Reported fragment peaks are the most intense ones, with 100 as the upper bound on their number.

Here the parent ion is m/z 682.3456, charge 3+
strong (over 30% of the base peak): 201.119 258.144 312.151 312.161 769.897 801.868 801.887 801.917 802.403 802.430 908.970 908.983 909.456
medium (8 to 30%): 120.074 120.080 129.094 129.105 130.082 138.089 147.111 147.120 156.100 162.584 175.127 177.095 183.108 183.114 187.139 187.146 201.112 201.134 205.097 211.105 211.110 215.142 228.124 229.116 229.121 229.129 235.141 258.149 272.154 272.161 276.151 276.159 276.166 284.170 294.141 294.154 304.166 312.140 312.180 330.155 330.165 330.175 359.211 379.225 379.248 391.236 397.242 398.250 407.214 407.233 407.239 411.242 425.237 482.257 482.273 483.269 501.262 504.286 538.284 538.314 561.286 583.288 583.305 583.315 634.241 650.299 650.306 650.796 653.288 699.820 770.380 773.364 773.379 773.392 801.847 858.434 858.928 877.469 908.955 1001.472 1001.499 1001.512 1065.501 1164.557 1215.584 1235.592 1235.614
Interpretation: EVTLGFVDLM(ox)RDDYVEK
Estimated confidence: confident
Elemental formula: C90H141N21O31S
Calculated mass: 2043.9823 Da
Mass error: +16.0 ppm
Bonds covered: 9 of 16
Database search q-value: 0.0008
Observed mass: 2044.015 Da
Stretches of unproven order: E1-V2, D8-D13, Y14-V15
Fragment matches: 312.15 is b3-H2O; 801.87 is y13^2; 258.14 is y2-H2O; 909.46 is y15^2+i; 699.82 is y11^2; 858.93 is y14^2+i; 908.96 is y15^2; 211.11 is b2-H2O; 229.12 is b2; 538.28 is y4; 773.36 is y12^2; 858.43 is y14^2; 1235.59 is y10-CH4SO; 120.08 is imm F; 147.11 is y1; 272.16 is int. TLG; 276.16 is y2; 304.17 is int. GFV; 330.17 is b3; 425.24 is b4-H2O; 482.26 is b5-H2O; 650.30 is y10^2; 650.80 is y10^2+i

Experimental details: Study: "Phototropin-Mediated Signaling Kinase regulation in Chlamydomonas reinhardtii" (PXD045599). Organism of origin: Chlamydomonas reinhardtii. Protease: trypsin. The data come from TripleTOF 5600.